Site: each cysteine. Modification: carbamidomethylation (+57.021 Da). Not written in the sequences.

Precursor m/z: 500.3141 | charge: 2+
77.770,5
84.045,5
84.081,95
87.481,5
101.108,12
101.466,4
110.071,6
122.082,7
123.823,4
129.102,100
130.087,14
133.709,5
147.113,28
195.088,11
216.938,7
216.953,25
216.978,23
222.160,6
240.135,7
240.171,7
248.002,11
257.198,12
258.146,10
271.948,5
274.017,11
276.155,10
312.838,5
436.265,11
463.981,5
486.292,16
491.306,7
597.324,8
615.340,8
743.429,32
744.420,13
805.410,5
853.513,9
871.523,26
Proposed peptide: KKKEPIEK
Est. probability: 99%
PTMs: none | Theoretical neutral mass: 998.6124 Da | Mass error: +1.2 ppm | Share of listed intensity explained: 71% | Bonds covered: 6 of 7 | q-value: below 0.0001 | Protein match: Nucleolar RNA helicase 2 (DDX21, Q9NR30) | Location: 97-104 | Precursor neutral mass: 998.614 Da
Identified fragments:
77.770,5 [none]
84.045,5 [imm. E-H2O]
84.081,95 [imm. K-NH3]
87.481,5 [none]
101.108,12 [a1]
101.466,4 [none]
110.071,6 [none]
122.082,7 [none]
123.823,4 [none]
129.102,100 [y1-H2O]
130.087,14 [y1-NH3]
133.709,5 [none]
147.113,28 [y1]
195.088,11 [none]
216.938,7 [none]
216.953,25 [none]
216.978,23 [none]
222.160,6 [none]
240.135,7 [none]
240.171,7 [b2-NH3]
248.002,11 [none]
257.198,12 [b2]
258.146,10 [y2-H2O]
271.948,5 [none]
274.017,11 [none]
276.155,10 [y2]
312.838,5 [none]
436.265,11 [y7(2+)]
463.981,5 [none]
486.292,16 [y4]
491.306,7 [prec-H2O(2+)]
597.324,8 [y5-H2O]
615.340,8 [y5]
743.429,32 [y6]
744.420,13 [none]
805.410,5 [none]
853.513,9 [b7]
871.523,26 [y7]

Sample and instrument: Sampled organism(s): Homo sapiens. Digestion of the proteins employed trypsin.